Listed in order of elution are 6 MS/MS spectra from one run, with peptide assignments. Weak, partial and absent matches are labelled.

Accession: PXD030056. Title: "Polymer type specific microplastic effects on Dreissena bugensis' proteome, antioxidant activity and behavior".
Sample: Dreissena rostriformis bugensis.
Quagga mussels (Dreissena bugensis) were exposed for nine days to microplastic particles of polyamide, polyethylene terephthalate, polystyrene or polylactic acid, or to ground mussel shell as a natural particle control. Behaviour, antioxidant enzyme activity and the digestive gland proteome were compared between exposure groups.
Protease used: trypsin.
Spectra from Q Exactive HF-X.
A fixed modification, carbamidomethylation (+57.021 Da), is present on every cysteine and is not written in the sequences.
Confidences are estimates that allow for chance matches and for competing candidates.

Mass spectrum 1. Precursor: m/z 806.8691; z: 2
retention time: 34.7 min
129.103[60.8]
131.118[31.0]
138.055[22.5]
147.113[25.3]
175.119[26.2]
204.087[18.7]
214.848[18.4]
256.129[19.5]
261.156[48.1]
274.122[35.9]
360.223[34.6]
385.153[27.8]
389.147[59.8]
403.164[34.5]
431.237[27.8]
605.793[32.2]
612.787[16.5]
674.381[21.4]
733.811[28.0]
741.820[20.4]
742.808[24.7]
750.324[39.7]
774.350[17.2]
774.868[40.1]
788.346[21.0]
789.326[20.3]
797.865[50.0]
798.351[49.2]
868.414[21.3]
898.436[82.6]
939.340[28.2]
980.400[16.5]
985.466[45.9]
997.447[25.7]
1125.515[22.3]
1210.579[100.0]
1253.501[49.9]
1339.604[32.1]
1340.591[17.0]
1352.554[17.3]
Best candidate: ICDVQEGDKADVNK plus a sodium ion in place of a proton (+21.982 Da), site not determined
Match confidence: 0.90
Not ruled out: n/a
Assigned peaks: 129.103 y1-18, 147.113 y1, 261.156 y2, 274.122 b2, 360.223 y3, 389.147 b3, 612.787 y11^2+, 674.381 y6, 733.811 b13^2+, 741.820 y13-17^2+, 750.324 y13^2+, 797.865 precursor-18^2+, 798.351 precursor-17^2+, 868.414 y8, 939.340 b8, 997.447 y9, 1125.515 y10, 1253.501 b11, 1339.604 y12, 1352.554 b12

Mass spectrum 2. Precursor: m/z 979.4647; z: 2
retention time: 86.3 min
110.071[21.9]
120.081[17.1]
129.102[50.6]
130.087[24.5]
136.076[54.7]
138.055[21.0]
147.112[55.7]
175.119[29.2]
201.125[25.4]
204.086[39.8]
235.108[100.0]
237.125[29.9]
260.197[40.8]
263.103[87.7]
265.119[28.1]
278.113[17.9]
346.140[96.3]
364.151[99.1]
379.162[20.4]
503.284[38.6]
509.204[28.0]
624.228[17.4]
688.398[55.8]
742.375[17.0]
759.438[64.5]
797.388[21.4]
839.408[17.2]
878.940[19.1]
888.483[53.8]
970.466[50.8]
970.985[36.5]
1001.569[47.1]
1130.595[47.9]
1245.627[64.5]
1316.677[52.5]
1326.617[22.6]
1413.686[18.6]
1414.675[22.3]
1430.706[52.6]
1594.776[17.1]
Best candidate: DFTYNADELEAGKNEIK picked at isotope +1
Match confidence: 0.99
Not ruled out: n/a
Matched intensity: 83% | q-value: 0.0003
Assigned peaks: 120.081 imm F, 129.102 y1-18, 130.087 y1-17, 136.076 imm Y, 147.112 y1, 235.108 a2, 237.125 int. TY-28, 260.197 y2, 263.103 b2, 265.119 int. TY, 278.113 int. YN, 346.140 b3-18, 364.151 b3, 379.162 int. TYN, 503.284 y4, 509.204 b4-18, 624.228 b5-17, 688.398 y6, 759.438 y7, 797.388 y14^2+, 839.408 y15-17^2+, 888.483 y8, 970.466 precursor-17^2+, 1001.569 y9, 1130.595 y10, 1245.627 y11, 1316.677 y12, 1413.686 y13-17, 1430.706 y13

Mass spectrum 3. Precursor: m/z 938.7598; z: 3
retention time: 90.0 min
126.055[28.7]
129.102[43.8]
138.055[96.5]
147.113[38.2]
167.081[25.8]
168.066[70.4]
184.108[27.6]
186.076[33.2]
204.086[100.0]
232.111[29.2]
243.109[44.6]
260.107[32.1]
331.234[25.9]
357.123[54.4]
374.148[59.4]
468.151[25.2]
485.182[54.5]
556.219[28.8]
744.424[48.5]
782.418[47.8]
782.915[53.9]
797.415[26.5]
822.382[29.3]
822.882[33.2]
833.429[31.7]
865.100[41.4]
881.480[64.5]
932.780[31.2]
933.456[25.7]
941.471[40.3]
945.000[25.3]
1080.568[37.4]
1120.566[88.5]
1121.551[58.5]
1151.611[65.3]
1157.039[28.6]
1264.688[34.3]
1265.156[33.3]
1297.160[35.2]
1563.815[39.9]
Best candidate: QMNQADEDGCTPAMLAAQHGNLEALK picked at isotope +1
Match confidence: 0.90
Not ruled out: n/a
Matched intensity: 48% | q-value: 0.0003
Assigned peaks: 129.102 y1-18, 147.113 y1, 232.111 a2, 243.109 int. NQ, 260.107 b2, 331.234 y3, 357.123 b3-17, 374.148 b3, 485.182 b4-17, 556.219 b5-17, 744.424 y7, 782.418 y15^2+, 782.915 y15^2+ isotope, 881.480 y8, 941.471 y18^2+, 1080.568 y10, 1151.611 y11, 1264.688 y12, 1563.815 y15

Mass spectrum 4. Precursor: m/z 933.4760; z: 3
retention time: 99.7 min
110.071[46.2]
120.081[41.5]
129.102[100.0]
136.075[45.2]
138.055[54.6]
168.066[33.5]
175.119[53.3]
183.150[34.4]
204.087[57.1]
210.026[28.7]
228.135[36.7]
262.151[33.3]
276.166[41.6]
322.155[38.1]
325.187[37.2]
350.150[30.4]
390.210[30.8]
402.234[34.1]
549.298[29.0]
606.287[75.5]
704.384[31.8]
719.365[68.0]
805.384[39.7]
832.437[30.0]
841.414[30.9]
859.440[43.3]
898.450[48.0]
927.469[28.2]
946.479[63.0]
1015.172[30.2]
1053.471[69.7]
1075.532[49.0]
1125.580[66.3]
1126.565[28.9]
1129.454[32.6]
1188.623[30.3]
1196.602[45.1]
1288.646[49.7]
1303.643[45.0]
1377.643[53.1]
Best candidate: VAMKHPAAVTTCNLDLENLITDTNR picked at isotope +1
Match confidence: 0.90
Not ruled out: n/a
Matched intensity: 33% | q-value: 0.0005
Assigned peaks: 110.071 imm H, 175.119 y1, 390.210 y3, 549.298 b5-18, 606.287 y5, 719.365 y6, 805.384 b15^2+, 832.437 y7, 927.469 precursor-17^3+, 946.479 y8, 1075.532 y9, 1188.623 y10, 1303.643 y11

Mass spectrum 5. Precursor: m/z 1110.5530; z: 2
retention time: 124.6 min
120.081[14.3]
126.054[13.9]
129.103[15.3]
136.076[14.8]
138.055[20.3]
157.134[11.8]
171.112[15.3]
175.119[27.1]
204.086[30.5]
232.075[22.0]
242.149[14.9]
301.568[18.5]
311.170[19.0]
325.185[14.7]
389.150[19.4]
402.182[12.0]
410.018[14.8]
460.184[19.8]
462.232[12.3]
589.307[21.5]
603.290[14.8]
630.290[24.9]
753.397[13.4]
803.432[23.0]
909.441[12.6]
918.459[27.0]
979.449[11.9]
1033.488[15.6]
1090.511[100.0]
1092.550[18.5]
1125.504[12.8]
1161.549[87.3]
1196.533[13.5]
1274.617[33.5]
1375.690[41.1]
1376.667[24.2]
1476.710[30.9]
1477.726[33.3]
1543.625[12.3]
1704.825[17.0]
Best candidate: AVACIDLTTLAGDDTLSNVNR picked at isotope +1
Match confidence: 0.99
Not ruled out: n/a
Matched intensity: 64% | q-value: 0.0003
Assigned peaks: 171.112 b2, 175.119 y1, 232.075 int. AC, 242.149 b3, 389.150 int. CID, 402.182 b4, 460.184 int. ACID, 589.307 y5, 630.290 b6, 803.432 y7, 918.459 y8, 1033.488 y9, 1090.511 y10, 1161.549 y11, 1274.617 y12, 1375.690 y13, 1476.710 y14, 1477.726 y14 isotope, 1704.825 y16

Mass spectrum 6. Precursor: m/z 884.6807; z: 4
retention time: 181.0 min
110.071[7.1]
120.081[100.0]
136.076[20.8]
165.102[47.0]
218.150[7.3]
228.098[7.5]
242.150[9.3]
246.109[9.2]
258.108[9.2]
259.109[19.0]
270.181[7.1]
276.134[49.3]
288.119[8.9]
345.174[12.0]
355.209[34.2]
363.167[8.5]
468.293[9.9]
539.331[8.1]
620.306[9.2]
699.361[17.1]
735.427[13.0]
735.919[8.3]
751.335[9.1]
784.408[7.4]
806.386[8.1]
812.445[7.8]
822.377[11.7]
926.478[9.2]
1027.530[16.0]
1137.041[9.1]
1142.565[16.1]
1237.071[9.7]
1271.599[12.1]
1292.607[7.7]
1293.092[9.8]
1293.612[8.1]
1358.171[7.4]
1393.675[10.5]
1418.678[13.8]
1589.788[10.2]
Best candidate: no reliable match